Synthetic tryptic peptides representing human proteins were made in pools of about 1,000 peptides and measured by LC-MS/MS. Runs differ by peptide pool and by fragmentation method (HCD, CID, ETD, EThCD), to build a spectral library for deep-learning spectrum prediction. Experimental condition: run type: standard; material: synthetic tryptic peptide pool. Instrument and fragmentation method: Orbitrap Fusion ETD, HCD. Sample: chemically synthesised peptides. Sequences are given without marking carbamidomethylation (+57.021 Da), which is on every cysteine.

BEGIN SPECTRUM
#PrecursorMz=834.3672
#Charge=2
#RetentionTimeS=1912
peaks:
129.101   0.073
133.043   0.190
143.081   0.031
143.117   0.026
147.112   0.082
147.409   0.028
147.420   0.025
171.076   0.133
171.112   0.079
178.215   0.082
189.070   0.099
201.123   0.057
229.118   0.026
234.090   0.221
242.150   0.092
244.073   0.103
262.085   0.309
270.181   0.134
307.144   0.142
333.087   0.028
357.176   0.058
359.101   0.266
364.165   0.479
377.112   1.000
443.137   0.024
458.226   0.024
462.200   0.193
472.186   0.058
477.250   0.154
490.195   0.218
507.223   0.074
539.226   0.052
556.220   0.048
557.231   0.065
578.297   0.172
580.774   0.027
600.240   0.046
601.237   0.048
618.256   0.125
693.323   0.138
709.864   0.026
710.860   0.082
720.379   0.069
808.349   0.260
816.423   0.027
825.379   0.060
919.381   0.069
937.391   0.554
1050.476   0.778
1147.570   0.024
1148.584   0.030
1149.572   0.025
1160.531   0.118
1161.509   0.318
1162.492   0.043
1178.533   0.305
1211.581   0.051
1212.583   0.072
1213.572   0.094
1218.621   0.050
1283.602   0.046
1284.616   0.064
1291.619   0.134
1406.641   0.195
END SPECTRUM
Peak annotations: 147.112 is y(1) +K, 307.144 is y(2) +C, 364.165 is y(3) +G, 477.250 is y(4) +I, 578.297 is y(5) +T, 693.323 is y(6) +D, 808.349 is y(7) +D, 937.391 is y(8) +E, 1050.476 is y(9) +L, 1178.533 is y(10) +Q, 1291.619 is y(11) +L, 1406.641 is y(12) +D, 262.085 is b(2) +CT, 377.112 is b(3) +D, 490.195 is b(4) +L, 618.256 is b(5) +Q, 129.101 is y(1)-18, 919.381 is y(8)-18, 1160.531 is y(10)-18, 1161.509 is y(10)-17, 244.073 is b(2)-18, 359.101 is b(3)-18, 472.186 is b(4)-18, 600.240 is b(5)-18, 133.043 is a(1), 234.090 is a(2), 462.200 is a(4), 143.117 is int(IG-28), 171.112 is int(IG), 201.123 is int(DL-28), 229.118 is int(DL), 242.150 is int(LQ), 357.176 is int(DLQ), 458.226 is int(TDLQ)
ID: CTDLQLEDDTIGCK [99%]
Mods: only the fixed ones; Calculated monoisotopic mass: 1666.7178 Da; Share of listed intensity explained: 81%; Cleavages seen: 12 of 13; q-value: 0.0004; Precursor neutral mass: 1666.720 Da; Cleavage: one end was not made by the enzyme; Order not shown by the fragments: C1-T2